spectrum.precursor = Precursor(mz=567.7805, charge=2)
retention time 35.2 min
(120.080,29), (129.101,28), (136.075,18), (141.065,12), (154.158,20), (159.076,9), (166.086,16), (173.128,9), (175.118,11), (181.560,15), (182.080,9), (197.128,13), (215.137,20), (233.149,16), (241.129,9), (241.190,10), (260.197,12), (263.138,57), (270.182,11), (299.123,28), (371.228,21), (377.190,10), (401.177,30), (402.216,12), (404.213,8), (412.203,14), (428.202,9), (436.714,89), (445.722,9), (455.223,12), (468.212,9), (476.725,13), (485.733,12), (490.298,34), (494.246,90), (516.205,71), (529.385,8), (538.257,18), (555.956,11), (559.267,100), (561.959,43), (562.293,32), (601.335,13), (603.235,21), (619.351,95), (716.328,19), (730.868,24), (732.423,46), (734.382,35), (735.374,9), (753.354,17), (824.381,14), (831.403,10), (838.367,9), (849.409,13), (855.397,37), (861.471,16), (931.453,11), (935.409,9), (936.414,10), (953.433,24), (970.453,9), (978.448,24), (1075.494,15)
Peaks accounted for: 166.086 y1 | 263.138 y2 | 619.351 y5 | 734.382 y6 | 849.409 y7 | 978.448 y8 | 401.177 b3 | 516.205 b4 | 603.235 b5 | 436.714 b7²⁺ | 402.216 y3-NH3 | 831.403 y7-H2O | 855.397 b7-NH3 | 428.202 b7-NH3²⁺ | 476.725 b8-NH3²⁺ | 559.267 prec-NH3²⁺ | 120.080 imm. F
Sequence: REDDSIRPF
Confidence: 99%
Molecular formula: C48H75N15O17
Precursor error: -0.1 ppm
Bonds covered: 7 of 8
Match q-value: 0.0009
Organism: Homo sapiens
Neutral mass: 1133.546 Da

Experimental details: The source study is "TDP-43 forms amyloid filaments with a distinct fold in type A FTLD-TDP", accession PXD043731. The sample is from Homo sapiens. Peptides were generated by digestion with chymotrypsin. MS2 spectra: HCD, acquired on Orbitrap Eclipse.